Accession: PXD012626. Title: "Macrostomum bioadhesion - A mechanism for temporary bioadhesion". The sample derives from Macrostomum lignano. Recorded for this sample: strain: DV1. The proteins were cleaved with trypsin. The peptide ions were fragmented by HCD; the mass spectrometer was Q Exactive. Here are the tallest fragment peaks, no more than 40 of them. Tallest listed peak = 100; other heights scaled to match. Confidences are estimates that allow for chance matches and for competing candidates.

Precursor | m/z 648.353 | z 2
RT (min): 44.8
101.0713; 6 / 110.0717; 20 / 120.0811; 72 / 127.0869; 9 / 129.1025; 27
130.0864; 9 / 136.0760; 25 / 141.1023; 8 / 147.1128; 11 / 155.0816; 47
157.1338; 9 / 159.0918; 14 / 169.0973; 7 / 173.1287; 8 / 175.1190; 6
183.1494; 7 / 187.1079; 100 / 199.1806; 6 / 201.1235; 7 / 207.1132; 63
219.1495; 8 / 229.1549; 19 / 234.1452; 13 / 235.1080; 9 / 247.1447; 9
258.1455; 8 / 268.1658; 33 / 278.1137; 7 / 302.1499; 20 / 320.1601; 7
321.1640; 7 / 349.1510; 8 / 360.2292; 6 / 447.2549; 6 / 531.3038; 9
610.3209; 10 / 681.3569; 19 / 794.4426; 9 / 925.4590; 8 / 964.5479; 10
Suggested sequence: SFPGLLAYNVSK
Assignment confidence: almost certain, 99%
Modified residues: none | Formula: C61H94N14O17 | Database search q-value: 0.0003 | Order not fixed by the main ion series: S1-F2, G4-L5, N9-V10
Assignments: 120.0811 (imm F), 129.1025 (y1-H2O), 130.0864 (y1-NH3), 136.0760 (imm Y), 147.1128 (y1), 207.1132 (a2), 234.1452 (y2), 235.1080 (b2), 268.1658 (int PGL), 302.1499 (int FPG), 349.1510 (int AYN), 447.2549 (y4), 531.3038 (y10++), 610.3209 (y5), 681.3569 (y6), 794.4426 (y7), 964.5479 (y9)